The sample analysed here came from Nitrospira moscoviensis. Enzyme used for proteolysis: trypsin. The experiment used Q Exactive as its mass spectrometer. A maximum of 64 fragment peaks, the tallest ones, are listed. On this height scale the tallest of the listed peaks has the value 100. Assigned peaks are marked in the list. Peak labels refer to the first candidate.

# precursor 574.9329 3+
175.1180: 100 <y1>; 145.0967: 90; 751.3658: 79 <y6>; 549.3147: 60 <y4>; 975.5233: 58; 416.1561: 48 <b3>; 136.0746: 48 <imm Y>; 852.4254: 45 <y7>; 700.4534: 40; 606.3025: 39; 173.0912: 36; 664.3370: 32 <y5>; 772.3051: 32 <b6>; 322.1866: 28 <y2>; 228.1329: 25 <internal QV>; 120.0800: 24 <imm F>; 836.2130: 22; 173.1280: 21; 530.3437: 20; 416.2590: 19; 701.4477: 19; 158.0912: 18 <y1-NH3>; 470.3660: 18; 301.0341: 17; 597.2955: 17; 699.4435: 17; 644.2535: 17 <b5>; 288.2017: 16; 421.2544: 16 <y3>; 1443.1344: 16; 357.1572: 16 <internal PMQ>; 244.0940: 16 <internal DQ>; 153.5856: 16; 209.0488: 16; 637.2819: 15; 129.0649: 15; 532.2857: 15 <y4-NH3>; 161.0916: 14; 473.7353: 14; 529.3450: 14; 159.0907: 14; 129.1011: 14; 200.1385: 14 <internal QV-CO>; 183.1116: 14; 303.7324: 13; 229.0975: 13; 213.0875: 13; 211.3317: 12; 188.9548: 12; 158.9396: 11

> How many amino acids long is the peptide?
It has 14 residues.

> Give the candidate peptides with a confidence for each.
1) YDHPMQVTSDQVFR (prob. 99%)

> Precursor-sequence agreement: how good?
The calculated m/z equals 574.9350; accordingly, the error equals -3.6 ppm.

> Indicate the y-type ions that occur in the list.
y1, y2, y3, y4, y5, y6 and y7.